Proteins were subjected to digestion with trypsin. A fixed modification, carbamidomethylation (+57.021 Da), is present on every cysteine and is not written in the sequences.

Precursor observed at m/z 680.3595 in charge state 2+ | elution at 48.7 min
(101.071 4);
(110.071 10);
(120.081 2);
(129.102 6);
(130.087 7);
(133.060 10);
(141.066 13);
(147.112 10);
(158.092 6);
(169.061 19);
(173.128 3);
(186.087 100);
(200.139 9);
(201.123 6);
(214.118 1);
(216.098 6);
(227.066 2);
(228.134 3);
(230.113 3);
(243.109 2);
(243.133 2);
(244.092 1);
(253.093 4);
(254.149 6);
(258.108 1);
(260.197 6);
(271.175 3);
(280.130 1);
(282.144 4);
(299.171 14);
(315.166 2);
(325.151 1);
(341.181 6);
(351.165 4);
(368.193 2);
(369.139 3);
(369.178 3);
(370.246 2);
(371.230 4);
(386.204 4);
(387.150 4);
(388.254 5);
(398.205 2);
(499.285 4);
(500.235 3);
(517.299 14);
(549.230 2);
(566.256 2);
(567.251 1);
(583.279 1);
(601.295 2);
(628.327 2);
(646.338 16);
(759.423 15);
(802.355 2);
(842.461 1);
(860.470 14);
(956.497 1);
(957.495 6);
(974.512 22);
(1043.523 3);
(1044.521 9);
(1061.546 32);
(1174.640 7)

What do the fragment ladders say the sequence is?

The precursor ion at m/z 680.3595 carries charge 2+, so its neutral mass is 1358.704 Da.

y series read C-terminus first; origin at water plus a proton (19.018):
y1 147.112: +128.094 = K
y2 260.197: +113.085 = L/I
y3 388.254: +128.057 = Q
y4 517.299: +129.045 = E
y5 646.338: +129.039 = E
y6 759.423: +113.085 = L/I
y7 860.470: +101.047 = T
y8 974.512: +114.042 = N
y9 1061.546: +87.034 = S
y10 1174.640: +113.094 = L/I
Subtract the last y ion from the whole peptide (MH+): 185.07 = a mass that would fit A + N, or G + Q

b ions, from the N-terminus, starting at a proton (1.007):
b2 186.087: +185.080 = a mass that would fit A + N, or G + Q
b3 299.171: +113.084 = L/I
b4 386.204: +87.033 = S
b6 601.295: +215.091 = a mass that would fit N + T, or Q + S

The steps fix [185.080]LSNTLEEQLK, where a mass stands for residues that they leave open. L is written for L/I.

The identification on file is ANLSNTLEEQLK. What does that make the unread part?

185.080 Da is AN, whose residues add up to 185.080.
Calculated mass 1358.704 Da; observed 1358.704 Da.

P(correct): 99%
Explained peaks:
- y1, 147.112
- y2, 260.197
- y3, 388.254
- y4, 517.299
- y5, 646.338
- y6, 759.423
- y7, 860.470
- y8, 974.512
- y9, 1061.546
- y10, 1174.640
- b2, 186.087
- b3, 299.171
- b4, 386.204
- b6, 601.295
- y1-18, 129.102
- y1-17, 130.087
- y3-18, 370.246
- y3-17, 371.230
- y4-18, 499.285
- y5-18, 628.327
- y7-18, 842.461
- y8-18, 956.497
- y8-17, 957.495
- y9-17, 1044.521
- b2-17, 169.061
- b3-17, 282.144
- b4-18, 368.193
- b4-17, 369.178
- b6-18, 583.279
- a2, 158.092
- a3, 271.175
- LS-28 internal, 173.128
- NL-28 internal, 200.139
- LS internal, 201.123
- NT internal, 216.098
- NL internal, 228.134
- EQ-28 internal, 230.113
- LE internal, 243.133
- EQ internal, 258.108
- NLS internal, 315.166
- EEQ-18 internal, 369.139
- EEQ internal, 387.150
- LEEQ internal, 500.235
- imm. Q, 101.071